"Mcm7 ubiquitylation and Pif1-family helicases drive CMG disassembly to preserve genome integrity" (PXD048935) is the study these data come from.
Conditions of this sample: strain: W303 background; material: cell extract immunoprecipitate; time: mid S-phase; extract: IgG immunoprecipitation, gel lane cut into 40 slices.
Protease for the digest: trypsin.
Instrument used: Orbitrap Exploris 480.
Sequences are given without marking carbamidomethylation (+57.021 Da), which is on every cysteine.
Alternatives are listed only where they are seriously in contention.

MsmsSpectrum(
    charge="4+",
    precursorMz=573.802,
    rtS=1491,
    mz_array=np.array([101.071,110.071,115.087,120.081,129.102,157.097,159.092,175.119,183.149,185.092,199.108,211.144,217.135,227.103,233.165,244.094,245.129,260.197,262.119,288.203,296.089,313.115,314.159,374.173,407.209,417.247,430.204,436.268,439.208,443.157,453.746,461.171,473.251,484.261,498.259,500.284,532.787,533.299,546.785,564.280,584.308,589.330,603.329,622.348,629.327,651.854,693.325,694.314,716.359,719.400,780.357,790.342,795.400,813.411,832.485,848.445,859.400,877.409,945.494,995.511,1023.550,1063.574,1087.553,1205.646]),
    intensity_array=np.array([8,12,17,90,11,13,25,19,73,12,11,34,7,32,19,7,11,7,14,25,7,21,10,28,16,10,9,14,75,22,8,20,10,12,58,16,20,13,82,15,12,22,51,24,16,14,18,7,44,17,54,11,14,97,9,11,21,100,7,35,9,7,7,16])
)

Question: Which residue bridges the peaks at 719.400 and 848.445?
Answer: Subtraction gives 129.045, which matches the residue mass of glutamate (E) (129.043).

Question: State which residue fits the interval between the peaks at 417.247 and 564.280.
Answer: Measured gap 147.033 versus residue mass 147.035: a match to methionine (M) with oxidation.

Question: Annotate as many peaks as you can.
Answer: imm. H = 110.071; imm. F = 120.081; int. PS-CO = 157.097; imm. W = 159.092; y1 = 175.119; int. PL-CO = 183.149; int. PS = 185.092; int. PE-CO = 199.108; int. PL = 211.144; int. FP-CO = 217.135; int. PE = 227.103; int. FP = 245.129; y2 = 288.203; int. PEF = 374.173; y7-CH4SO++ = 407.209; y3 = 417.247; y7-H2O++ = 430.204; b4 = 436.268; y7++ = 439.208; int. PSEM(+15.99) = 461.171; b8++ = 498.259; y4-CH4SO = 500.284; b9++ = 546.785; y4 = 564.280; int. PEFPL = 584.308; b10++ = 603.329; b5 = 622.348; y5-CH4SO = 629.327; b11++ = 651.854; y5 = 693.325; y6-CH4SO = 716.359; b6 = 719.400; y6 = 780.357; y7-CH4SO = 813.411; b7 = 848.445; y7-H2O = 859.400; y7 = 877.409; b8 = 995.511; y9-CH4SO = 1023.550; y9 = 1087.553; b10 = 1205.646

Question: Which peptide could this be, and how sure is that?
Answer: GKHIWPEFPLPLPSEM(+15.99)EIR
Reliability: very high